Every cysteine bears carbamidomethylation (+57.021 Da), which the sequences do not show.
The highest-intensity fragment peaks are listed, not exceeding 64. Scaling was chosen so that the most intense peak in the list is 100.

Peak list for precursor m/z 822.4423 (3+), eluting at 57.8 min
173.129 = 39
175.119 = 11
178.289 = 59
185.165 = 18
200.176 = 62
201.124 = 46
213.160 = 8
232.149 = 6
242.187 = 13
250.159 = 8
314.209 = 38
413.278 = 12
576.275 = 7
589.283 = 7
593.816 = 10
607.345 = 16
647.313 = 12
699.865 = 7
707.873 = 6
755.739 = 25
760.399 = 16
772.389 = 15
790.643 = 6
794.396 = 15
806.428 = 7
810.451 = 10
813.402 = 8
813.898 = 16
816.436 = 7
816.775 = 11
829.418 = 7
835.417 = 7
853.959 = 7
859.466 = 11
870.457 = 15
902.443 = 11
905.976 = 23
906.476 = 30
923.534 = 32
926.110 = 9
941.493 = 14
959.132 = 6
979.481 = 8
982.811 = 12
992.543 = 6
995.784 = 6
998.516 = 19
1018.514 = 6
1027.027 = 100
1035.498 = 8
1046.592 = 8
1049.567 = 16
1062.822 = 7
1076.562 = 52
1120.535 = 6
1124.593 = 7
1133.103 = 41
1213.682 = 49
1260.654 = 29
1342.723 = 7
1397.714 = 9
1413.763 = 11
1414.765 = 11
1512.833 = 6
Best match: TVLVGNAAQTLHPIAGQGFNLGMR [0.99]
PTMs: none
Calculated monoisotopic mass: 2464.3009 Da
Mass error: +1.7 ppm
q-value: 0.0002
Protein: 2-octaprenyl-6-methoxyphenol hydroxylase (ubiH, P25534)
Protein positions: 281-304
Organism: Escherichia coli
Precursor neutral mass: 2464.305 Da
Residues the ladder does not order: T1-V2, T10-L11, P13-A15, G16-Q17, G18-M23
Identified fragments:
173.129,a2
175.119,y1
185.165,int VL-CO
201.124,b2
213.160,int VL
314.209,b3
413.278,b4
755.739,y22³⁺
794.396,y7
806.428,y15²⁺
816.436,prec-H2O³⁺
816.775,prec-NH3³⁺
870.457,y16²⁺
905.976,y17²⁺
906.476,y17²⁺ isotope
941.493,y18²⁺
979.481,y9
998.516,y19²⁺
1018.514,y20-NH3²⁺
1027.027,y20²⁺
1076.562,y21²⁺
1124.593,y22-NH3²⁺
1133.103,y22²⁺
1260.654,y12
1397.714,y13

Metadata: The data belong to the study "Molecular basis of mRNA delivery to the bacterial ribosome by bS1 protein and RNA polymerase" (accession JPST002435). Organism(s): Escherichia coli. The sample: fraction: peptide SEC fraction 7. Digested with trypsin. The peptide ions were fragmented by HCD; the mass spectrometer was Orbitrap Fusion Lumos.